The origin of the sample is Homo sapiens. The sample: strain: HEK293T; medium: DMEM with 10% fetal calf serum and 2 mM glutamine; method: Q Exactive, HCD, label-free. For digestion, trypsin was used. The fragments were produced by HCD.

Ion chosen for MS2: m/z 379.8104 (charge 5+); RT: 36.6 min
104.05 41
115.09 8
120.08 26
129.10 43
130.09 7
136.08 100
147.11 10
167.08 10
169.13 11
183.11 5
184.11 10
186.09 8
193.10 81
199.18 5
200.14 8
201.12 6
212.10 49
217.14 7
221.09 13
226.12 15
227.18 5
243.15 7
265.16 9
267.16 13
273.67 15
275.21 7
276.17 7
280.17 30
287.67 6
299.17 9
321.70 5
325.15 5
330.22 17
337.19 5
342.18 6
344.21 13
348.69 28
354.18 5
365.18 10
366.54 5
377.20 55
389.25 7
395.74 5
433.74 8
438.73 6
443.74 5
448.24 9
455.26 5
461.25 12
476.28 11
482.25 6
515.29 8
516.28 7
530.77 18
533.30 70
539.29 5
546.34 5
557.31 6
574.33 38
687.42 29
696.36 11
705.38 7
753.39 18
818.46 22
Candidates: {"FKGQILMPNIGYGSNKK": "very strong"}
PTMs: none
Molecular formula: C86H139N23O23S
Precursor mass error: +1.1 ppm
Share of listed intensity explained: 79%
Source protein: Large ribosomal subunit protein eL32 (RPL32, P62910)
Measured neutral mass: 1894.016 Da
Order not shown by the fragments: F1-K2, G3-Q4, P8-N9
Labelled peaks:
- 104.05: immonium M
- 120.08: immonium F
- 129.10: y1-H2O
- 130.09: y1-NH3
- 136.08: immonium Y
- 147.11: y1
- 184.11: internal PN-CO
- 186.09: internal GQ
- 193.10: internal GY-CO
- 199.18: internal IL-CO
- 212.10: internal PN
- 221.09: internal GY
- 227.18: internal IL
- 243.15: internal NK
- 267.16: y5^2
- 275.21: y2
- 276.17: b2
- 287.67: b5^2
- 299.17: internal GQI
- 344.21: b6^2
- 348.69: y6^2
- 377.20: y7^2
- 389.25: y3
- 433.74: y8^2
- 461.25: b4
- 476.28: y4
- 482.25: y9-NH3^2
- 515.29: y5-H2O
- 516.28: y5-NH3
- 530.77: y10-NH3^2
- 533.30: y5
- 539.29: y10^2
- 546.34: a5
- 557.31: b5-NH3
- 574.33: b5
- 687.42: b6
- 696.36: y6
- 753.39: y7
- 818.46: b7